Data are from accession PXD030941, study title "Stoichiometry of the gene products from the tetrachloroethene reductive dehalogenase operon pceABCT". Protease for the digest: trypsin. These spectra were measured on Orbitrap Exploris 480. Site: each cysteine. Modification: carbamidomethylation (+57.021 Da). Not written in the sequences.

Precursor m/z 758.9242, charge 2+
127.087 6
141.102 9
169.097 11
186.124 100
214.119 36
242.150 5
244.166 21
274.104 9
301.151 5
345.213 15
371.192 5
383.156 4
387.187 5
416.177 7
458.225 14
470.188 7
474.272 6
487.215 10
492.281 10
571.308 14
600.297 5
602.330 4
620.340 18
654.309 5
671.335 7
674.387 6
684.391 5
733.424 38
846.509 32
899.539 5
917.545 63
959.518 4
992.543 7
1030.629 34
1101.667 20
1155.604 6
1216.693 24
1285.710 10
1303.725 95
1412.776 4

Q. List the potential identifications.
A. NVSDALAILQFTPK
Probability correct: 99%

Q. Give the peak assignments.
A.
  244.17 y2
  345.21 y3
  492.28 y4
  620.34 y5
  733.42 y6
  846.51 y7
  917.55 y8
  1030.63 y9
  1101.67 y10
  1216.69 y11
  1303.73 y12
  214.12 b2
  301.15 b3
  416.18 b4
  487.22 b5
  600.30 b6
  671.34 b7
  474.27 y4-H2O
  602.33 y5-H2O
  899.54 y8-H2O
  1285.71 y12-H2O
  470.19 b5-NH3
  654.31 b7-NH3
  1155.60 b11-NH3
  186.12 a2
  242.15 internal LQ
  274.10 internal SDA
  371.19 internal DALA
  387.19 internal SDAL